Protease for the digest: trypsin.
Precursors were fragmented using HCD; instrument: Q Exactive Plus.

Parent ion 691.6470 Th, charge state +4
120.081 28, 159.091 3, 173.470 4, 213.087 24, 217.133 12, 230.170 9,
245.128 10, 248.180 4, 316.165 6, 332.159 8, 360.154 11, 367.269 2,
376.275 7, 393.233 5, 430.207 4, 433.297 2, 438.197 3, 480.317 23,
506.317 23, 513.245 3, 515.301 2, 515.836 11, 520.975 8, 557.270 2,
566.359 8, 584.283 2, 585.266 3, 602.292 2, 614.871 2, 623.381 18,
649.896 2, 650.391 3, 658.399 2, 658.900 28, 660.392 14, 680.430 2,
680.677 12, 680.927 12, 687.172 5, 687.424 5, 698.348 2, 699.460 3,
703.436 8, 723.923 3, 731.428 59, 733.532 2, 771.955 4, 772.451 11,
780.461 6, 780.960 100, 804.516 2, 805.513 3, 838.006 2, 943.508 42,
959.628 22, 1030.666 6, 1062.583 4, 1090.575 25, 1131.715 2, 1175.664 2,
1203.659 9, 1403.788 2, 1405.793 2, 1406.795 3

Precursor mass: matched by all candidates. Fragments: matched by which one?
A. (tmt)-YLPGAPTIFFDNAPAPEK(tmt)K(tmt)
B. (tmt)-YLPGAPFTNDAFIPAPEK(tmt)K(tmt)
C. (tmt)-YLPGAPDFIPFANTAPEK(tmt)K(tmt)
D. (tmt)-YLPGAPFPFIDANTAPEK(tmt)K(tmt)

C, that is, (tmt)-YLPGAPDFIPFANTAPEK(tmt)K(tmt).

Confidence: 99%
Fragment annotation:
imm F	120.081
PD internal	213.087
PF-CO internal	217.133
cleaved tag	230.170
PF internal	245.128
PFA internal	316.165
PDF internal	360.154
y2++	367.269
y1	376.275
b1	393.233
PFAN internal	430.207
PGAPD internal	438.197
y4++	480.317
b2	506.317
y5++	515.836
y10+++	520.975
y6++	566.359
PGAPDF internal	585.266
PFANTA internal	602.292
y7-NH3++	614.871
y7++	623.381
y8-H2O++	649.896
y8-NH3++	650.391
y8++	658.900
b4	660.392
a5	703.436
y9-NH3++	723.923
b5	731.428
y2	733.532
y10-H2O++	771.955
y10-NH3++	772.451
y10++	780.960
b7	943.508
y4	959.628
y5	1030.666
a8	1062.583
b8	1090.575
y6	1131.715
a9	1175.664
b9	1203.659